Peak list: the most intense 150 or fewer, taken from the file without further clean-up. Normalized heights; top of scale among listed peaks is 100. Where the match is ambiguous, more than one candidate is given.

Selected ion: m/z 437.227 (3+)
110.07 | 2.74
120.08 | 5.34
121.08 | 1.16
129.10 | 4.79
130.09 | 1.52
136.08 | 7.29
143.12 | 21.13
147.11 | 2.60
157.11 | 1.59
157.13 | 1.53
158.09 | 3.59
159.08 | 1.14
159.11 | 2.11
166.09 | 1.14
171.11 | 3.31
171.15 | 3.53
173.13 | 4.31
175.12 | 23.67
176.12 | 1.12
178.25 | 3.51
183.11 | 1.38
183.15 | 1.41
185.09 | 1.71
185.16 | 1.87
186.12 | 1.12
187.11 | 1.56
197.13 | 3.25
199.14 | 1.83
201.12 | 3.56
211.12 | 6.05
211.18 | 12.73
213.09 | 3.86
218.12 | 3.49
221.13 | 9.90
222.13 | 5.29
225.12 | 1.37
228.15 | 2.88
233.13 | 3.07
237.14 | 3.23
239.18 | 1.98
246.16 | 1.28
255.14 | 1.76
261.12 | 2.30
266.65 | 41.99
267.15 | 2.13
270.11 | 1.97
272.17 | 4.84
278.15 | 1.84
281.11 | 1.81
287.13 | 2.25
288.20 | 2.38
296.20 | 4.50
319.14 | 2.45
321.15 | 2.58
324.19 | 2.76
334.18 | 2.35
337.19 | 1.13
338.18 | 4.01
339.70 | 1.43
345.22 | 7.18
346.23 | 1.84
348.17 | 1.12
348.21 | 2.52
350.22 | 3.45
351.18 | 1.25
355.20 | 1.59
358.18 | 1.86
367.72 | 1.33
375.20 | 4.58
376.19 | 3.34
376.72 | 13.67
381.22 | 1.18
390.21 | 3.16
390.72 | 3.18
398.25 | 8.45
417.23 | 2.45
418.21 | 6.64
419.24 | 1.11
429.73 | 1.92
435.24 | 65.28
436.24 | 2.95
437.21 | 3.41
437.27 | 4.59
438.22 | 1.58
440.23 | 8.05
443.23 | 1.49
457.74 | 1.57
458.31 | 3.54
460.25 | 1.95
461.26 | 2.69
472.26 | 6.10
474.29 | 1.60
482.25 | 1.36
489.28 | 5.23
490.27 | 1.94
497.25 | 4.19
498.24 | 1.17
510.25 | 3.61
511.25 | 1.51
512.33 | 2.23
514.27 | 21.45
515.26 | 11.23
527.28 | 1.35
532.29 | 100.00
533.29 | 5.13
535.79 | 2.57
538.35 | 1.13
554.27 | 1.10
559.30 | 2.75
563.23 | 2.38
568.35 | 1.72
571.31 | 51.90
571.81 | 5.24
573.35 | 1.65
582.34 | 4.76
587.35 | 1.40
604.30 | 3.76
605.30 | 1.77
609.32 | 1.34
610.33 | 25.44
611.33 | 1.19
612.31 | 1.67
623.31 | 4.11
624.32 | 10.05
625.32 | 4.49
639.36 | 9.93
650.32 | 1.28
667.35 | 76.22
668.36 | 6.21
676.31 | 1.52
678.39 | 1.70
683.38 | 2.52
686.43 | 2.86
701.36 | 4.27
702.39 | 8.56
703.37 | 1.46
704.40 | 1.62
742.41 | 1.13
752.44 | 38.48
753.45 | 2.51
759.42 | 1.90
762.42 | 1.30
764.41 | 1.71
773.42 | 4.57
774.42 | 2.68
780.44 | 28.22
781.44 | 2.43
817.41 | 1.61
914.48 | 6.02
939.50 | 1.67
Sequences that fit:
#1 VHIC(+57.02)VPDVQSR | 0.90
Formula: C55H92N18O17S
Theoretical neutral mass: 1308.6609 Da
Fragment ions: y1 = 175.12, y4-NH3 = 472.26, y4 = 489.28, y6 = 701.36, y5 = 604.30, b4 = 510.25, y1-NH3 = 158.09, b3 = 350.22, b2 = 237.14, y3 = 390.21, imm(H) = 110.07, y5 13C = 605.30, y1-H2O = 157.11, b4 13C = 511.25, a4 = 482.25, b5 = 609.32, y6^2+ = 351.18, y1 13C = 176.12
Likely also present: GLARPDGLPPYR [z=3] - b2 = 171.11, y2 = 338.18, b4 = 398.25, y3 = 435.24, y4 = 532.29, b6 = 610.33, b7 = 667.35, y6 = 702.39, b8 = 780.44, y7 = 817.41, y8 = 914.48

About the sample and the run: The sample analysed here came from Moorella thermoacetica ATCC 39073. The sample: strain: ATCC 39073. enzyme=trypsin. Measured on Orbitrap Fusion Lumos (HCD).